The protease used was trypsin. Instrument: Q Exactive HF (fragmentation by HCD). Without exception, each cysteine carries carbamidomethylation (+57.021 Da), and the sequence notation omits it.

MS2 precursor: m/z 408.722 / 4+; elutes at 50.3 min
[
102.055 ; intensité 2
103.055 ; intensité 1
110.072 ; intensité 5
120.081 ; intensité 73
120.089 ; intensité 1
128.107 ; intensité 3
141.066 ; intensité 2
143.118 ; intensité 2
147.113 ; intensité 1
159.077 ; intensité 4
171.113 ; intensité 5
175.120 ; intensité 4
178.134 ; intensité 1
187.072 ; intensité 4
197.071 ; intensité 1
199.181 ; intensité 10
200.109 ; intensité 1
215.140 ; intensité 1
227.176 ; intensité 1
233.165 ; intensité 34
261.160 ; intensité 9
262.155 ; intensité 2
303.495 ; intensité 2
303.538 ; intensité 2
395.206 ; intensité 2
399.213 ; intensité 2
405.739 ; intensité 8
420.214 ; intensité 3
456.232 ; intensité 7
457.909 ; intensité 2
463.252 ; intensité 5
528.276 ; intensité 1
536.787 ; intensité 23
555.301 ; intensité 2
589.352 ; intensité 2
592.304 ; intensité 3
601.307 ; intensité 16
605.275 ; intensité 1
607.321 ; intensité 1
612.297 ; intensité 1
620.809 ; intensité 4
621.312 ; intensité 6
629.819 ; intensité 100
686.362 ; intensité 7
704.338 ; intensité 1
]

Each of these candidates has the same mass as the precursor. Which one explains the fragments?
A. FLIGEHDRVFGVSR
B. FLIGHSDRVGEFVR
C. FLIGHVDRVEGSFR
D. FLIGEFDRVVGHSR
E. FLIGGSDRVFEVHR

Which one? D, FLIGEFDRVVGHSR.

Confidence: very strong, 99%
Peak labels: 102.055 -> imm. E | 110.072 -> imm. H | 120.081 -> imm. F | 143.118 -> int. IG-CO | 159.077 -> int. GE-CO | 171.113 -> int. IG | 175.120 -> y1 | 187.072 -> int. GE | 199.181 -> int. LI-CO | 200.109 -> y3++ | 227.176 -> int. LI | 233.165 -> a2 | 261.160 -> b2 | 262.155 -> y2 | 399.213 -> y3 | 405.739 -> y7++ | 420.214 -> y11+++ | 456.232 -> y4 | 457.909 -> y12+++ | 463.252 -> y8++ | 528.276 -> y9-NH3++ | 536.787 -> y9++ | 555.301 -> y5 | 592.304 -> y10-H2O++ | 601.307 -> y10++ | 620.809 -> y11-H2O++ | 621.312 -> y11-NH3++ | 629.819 -> y11++ | 686.362 -> y12++